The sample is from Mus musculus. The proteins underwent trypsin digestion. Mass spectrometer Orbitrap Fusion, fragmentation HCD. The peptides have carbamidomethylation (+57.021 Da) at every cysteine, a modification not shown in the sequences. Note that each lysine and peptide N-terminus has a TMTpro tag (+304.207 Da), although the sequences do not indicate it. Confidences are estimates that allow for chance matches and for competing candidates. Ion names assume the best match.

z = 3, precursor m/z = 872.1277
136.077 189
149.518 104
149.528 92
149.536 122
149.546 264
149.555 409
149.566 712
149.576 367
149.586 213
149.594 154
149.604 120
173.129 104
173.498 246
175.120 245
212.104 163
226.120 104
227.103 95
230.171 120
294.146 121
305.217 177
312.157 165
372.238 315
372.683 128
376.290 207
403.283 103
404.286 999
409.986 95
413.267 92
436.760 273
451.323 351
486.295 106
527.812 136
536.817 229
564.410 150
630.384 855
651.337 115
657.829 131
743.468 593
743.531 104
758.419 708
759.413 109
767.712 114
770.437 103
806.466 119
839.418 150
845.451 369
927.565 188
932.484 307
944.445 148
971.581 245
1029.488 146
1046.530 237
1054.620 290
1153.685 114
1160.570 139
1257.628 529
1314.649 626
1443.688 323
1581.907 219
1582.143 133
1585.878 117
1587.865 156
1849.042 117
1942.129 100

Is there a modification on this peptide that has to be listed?
Modifications to report: none.

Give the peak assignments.
mz,ion
175.120,y1+ +R
758.419,y7+
845.451,y8+ +S
932.484,y9+ +S
1046.530,y10+ +N
1160.570,y11+ +N
1257.628,y12+ +P
1314.649,y13+ +G
657.829,y13++
1443.688,y14+ +E
404.286,b1+ +V
630.384,b3+ +PE
743.468,b4+ +I
971.581,b6+ +EV
1054.620,b7-H2O+
1153.685,b8-H2O+
376.290,a1+
212.104,internal-PN
226.120,internal-PQ
227.103,internal-PE
305.217,intact tag

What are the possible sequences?
VPEIEVTVEGPNNSSPQTSAVR - 0.99

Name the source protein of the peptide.
General transcription factor II-I (Gtf2i, Q9ESZ8), residues 681 to 702.

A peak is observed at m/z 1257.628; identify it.
At m/z 1257.628: y12+, corresponding to the last 12 residues (PNNSSPQTSAVR), charge 1+.

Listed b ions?
b1, b3, b4 and b6.